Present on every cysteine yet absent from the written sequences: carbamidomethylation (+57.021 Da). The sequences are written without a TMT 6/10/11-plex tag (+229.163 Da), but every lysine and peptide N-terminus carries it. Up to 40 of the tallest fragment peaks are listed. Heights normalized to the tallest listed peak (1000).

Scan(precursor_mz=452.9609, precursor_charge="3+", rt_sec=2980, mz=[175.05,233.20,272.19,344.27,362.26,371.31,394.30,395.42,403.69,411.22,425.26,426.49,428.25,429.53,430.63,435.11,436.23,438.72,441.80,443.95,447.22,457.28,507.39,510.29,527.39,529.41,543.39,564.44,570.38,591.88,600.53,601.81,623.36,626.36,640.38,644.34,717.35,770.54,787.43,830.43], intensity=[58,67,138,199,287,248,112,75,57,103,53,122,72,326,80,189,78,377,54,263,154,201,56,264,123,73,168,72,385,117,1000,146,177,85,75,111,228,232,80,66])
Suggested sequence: NIIFLVRPR
Reliability: high, 99%
Molecular formula: C61[13C]4H110N17[15N]O13 | Calculated mass: 1355.8604 Da | Share of listed intensity explained: 42% | Bond coverage: 8 of 8 | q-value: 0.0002 | Protein match: Vacuolar protein sorting-associated protein 33A (Vps33a, Q9D2N9) | Location: 78-86 | Precursor neutral mass: 1355.861 Da
Peak annotations:
m/z 175.05: y1+
m/z 272.19: y2+
m/z 344.27: b1+
m/z 394.30: y6++
m/z 411.22: y3-NH3+
m/z 428.25: y3+
m/z 441.80: y7-H2O++
m/z 447.22: precursor-H2O+++
m/z 457.28: b2+
m/z 507.39: y8++
m/z 510.29: y4-NH3+
m/z 527.39: y4+
m/z 543.39: b7++
m/z 570.38: b3+
m/z 591.88: b8++
m/z 623.36: y5-NH3+
m/z 640.38: y5+
m/z 717.35: b4+
m/z 787.43: y6+
m/z 830.43: b5+

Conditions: Sample source (organism): Mus musculus. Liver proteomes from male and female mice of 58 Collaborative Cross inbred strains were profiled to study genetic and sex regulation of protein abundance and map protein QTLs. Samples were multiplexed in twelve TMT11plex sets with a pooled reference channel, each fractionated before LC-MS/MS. Recorded for this sample: material: liver; strain: Collaborative Cross inbred strains (mixed); mixed: 10 Collaborative Cross mice of both sexes plus pooled reference channel. The protein sample was treated with trypsin for digestion. Which instrument and fragmentation? Orbitrap Fusion Lumos and CID. Fragment masses are of low resolution, good to about 0.5 m/z.